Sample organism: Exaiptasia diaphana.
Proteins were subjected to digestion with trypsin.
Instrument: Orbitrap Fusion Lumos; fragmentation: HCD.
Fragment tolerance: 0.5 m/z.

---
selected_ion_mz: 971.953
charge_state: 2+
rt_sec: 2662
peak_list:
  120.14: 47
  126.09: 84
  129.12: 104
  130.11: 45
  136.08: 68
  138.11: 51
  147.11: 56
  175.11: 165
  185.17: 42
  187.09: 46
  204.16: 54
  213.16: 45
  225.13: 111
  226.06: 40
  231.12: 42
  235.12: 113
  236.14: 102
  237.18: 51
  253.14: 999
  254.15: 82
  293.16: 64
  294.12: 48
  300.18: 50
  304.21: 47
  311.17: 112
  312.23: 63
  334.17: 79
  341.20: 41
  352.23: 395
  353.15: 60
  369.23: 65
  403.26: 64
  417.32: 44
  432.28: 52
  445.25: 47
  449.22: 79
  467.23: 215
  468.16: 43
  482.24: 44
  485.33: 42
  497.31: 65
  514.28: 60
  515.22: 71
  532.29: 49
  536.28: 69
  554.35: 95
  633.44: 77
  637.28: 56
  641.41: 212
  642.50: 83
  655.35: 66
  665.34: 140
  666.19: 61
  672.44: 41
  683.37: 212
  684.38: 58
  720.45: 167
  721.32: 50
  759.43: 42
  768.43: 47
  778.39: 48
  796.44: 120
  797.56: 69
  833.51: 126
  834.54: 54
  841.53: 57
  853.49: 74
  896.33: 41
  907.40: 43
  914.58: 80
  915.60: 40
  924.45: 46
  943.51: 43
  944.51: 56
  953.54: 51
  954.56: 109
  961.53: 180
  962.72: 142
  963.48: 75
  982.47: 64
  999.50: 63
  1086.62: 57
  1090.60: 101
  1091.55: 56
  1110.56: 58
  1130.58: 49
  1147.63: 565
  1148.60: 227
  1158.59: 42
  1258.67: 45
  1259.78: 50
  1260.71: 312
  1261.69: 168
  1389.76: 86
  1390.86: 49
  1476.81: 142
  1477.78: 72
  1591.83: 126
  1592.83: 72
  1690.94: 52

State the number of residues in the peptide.
A total of 17 residues.

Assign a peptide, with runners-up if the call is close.
DHVDSELGEQLSTEVER
Confidence: confident
Next best: none found

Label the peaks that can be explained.
y1: 175.11
y2: 304.21
y3: 403.26
y4: 532.29
y5: 633.44
y6: 720.45
y7: 833.51
y8: 961.53
y9: 1090.60
y10: 1147.63
y11: 1260.71
y12: 1389.76
y13: 1476.81
y14: 1591.83
y15: 1690.94
y16^2+: 914.58
b2: 253.14
b3: 352.23
b4: 467.23
b5: 554.35
b6: 683.37
b7: 796.44
b8: 853.49
b9: 982.47
b10: 1110.56
y4-H2O: 514.28
y4-NH3: 515.22
y8-H2O: 943.51
y8-NH3: 944.51
y10-NH3: 1130.58
b2-H2O: 235.12
b3-H2O: 334.17
b4-H2O: 449.22
b5-H2O: 536.28
b6-H2O: 665.34
b7-H2O: 778.39
a2: 225.13
a6: 655.35
a7: 768.43
a9: 954.56
b3 M+1: 353.15
b4 M+1: 468.16
b6-H2O M+1: 666.19
b6 M+1: 684.38
y6 M+1: 721.32
b7 M+1: 797.56
y7 M+1: 834.54
y9 M+1: 1091.55
y10 M+1: 1148.60
y11 M+1: 1261.69
y12 M+1: 1390.86
y13 M+1: 1477.78
y14 M+1: 1592.83

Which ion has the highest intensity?
Ion b2 is the peak at m/z 253.14: the first 2 residues (DH), charge 1+.

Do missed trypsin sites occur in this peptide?
Zero.